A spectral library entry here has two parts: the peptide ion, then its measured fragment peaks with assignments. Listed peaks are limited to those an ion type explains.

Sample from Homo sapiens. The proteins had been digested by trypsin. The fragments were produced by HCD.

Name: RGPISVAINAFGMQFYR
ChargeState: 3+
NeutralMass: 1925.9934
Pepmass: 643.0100
mz: [120.081, 681.408, 136.076, 801.368, 175.120, 610.366, 948.439, 101.071, 653.408, 201.123, 744.348, 228.135, 173.129, 908.521, 1133.516, 794.494, 158.092, 211.144, 1019.478]
height: [100, 59, 50, 48, 45, 26, 26, 20, 20, 19, 17, 17, 16, 15, 14, 8, 8, 7, 7]
ion: ["imm(F)", "b7", "imm(Y)", "y6", "y1", "b6", "y7", "imm(Q)", "a7", "internal-IS", "y5", "internal-IN", "internal-IS-28", "b9", "y9", "b8", "y1-17", "internal-PI", "y8"]
Est. probability: 90%

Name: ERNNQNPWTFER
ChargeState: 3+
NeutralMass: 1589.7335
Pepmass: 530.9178
mz: [552.279, 835.409, 175.119, 756.339, 738.358, 642.294, 120.081, 102.056, 514.238, 256.146, 451.229, 739.317, 284.138, 101.071, 159.092, 418.208]
height: [100, 84, 72, 68, 61, 48, 37, 33, 28, 25, 24, 21, 21, 20, 18, 15]
ion: ["y4", "y6", "y1", "b6", "y5", "b5", "imm(F)", "a1", "b4", "internal-PW-28", "y3", "b6-17", "internal-PW", "imm(Q)", "imm(W)", "y6(2+)"]
Est. probability: 99%